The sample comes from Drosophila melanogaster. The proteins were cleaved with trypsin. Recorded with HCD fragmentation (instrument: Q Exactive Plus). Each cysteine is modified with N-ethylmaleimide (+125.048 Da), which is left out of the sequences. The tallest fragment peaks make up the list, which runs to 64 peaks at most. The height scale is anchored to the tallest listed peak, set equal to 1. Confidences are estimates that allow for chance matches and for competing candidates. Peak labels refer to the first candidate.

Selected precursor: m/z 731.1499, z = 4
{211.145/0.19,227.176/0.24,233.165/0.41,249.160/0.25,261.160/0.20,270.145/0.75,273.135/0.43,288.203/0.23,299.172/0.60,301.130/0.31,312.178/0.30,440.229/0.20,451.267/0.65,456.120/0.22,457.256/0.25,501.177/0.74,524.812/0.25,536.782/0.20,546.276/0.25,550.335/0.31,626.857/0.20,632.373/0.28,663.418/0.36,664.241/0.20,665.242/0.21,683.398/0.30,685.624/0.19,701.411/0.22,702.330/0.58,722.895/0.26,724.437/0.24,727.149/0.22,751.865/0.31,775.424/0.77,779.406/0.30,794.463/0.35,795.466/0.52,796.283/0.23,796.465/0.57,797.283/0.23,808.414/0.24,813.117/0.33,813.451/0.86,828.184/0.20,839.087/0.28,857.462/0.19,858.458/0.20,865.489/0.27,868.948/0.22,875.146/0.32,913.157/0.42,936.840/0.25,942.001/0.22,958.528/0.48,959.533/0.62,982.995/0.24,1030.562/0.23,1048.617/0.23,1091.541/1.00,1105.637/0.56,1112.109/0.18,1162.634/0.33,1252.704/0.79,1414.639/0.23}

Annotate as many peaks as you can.
724.44: y6, 1048.62: y9, 524.81: y9 2+, 1105.64: y10, 1252.70: y11, 626.86: y11 2+, 683.40: y12 2+, 865.49: y15 2+, 1112.11: y19 2+, 1162.63: y20 2+, 775.42: y20 3+, 813.12: y21 3+, 875.15: y22 3+, 913.16: y23 3+, 936.84: y24 3+, 299.17: b3, 813.45: y21 3+ isotope

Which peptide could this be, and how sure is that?
IANWLTENHIVQHLFGPNLHVEIVK (prob. 0.99)

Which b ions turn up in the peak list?
b3.

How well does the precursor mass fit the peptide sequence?
The calculated m/z is 731.1501, so the error is -0.2 ppm.

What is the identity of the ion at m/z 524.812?
m/z 524.812 is due to y9 2+, that is, the last 9 residues (PNLHVEIVK), charge 2+.